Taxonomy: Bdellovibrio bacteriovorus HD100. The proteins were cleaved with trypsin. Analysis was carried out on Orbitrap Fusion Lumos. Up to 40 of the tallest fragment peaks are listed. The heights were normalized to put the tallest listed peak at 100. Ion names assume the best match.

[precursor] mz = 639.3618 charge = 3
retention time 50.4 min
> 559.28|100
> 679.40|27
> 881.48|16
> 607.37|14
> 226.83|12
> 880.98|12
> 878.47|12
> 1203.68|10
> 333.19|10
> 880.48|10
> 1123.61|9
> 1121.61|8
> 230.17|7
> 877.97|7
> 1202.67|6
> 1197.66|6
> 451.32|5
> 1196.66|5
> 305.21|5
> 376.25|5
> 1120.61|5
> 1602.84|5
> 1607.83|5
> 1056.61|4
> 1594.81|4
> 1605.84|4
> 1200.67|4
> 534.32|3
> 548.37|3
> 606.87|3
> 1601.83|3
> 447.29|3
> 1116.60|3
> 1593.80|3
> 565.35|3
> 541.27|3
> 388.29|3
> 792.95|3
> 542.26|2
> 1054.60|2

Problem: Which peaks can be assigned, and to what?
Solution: 333.19 = y(3) +TGR, 559.28 = y(5) +PE, 376.25 = b(1) +[+304.2071]-A, 447.29 = b(2) +A, 534.32 = b(3) +S, 565.35 = b(5)^2 +YK[+304.2071], 679.40 = b(7)^2 +LD, 541.27 = y(5)-H2O, 542.26 = y(5)-NH3, 1202.67 = y(8)-NH3, 305.21 = tag ion

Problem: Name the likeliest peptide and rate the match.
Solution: [+304.2071]-AASYK[+304.2071]LDPETGR (prob. 99%)

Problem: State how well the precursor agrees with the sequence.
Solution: Referenced to the computed m/z of 639.3626, the error is -1.3 ppm.